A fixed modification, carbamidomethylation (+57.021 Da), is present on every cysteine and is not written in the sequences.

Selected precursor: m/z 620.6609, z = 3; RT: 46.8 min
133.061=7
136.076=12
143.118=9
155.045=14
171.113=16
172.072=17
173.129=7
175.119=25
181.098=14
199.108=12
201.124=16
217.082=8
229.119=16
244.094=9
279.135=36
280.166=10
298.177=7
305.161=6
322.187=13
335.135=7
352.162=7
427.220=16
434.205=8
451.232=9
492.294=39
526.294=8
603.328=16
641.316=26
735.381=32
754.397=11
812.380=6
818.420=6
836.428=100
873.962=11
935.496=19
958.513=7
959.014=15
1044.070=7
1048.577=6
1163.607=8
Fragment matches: {"y7": 836.428, "y4": 492.294, "y6": 735.381, "int. PTVEVD": 641.316, "y1": 175.119, "y8": 935.496, "b2": 172.072, "int. TV": 201.124, "int. VE": 229.119, "int. PTVE": 427.220, "y5-NH3": 603.328, "int. GL": 171.113, "b2-NH3": 155.045, "int. PT-H2O": 181.098, "y2": 322.187, "int. PT": 199.108, "int. PTV-H2O": 280.166, "int. DQ": 244.094, "int. GL-CO": 143.118, "b5-H2O": 451.232, "y10": 1163.607, "int. TD": 217.082, "int. TV-CO": 173.129, "b4-H2O": 352.162, "int. PTV": 298.177, "b8": 812.380, "y9": 1048.577, "y2-NH3": 305.161, "y7-H2O": 818.420}
Proposed peptide: GNPTVEVDLVTDQGLFR
Estimated probability: 99%
Elemental formula: C81H130N22O28
Calculated mass: 1858.9425 Da
Intensity explained: 79%
Cleavages seen: 9 of 16
Stretches of unproven order: G1-N2, P3-V7, D12-Q13, G14-L15

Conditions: enzyme=trypsin. Measured on Q Exactive HF.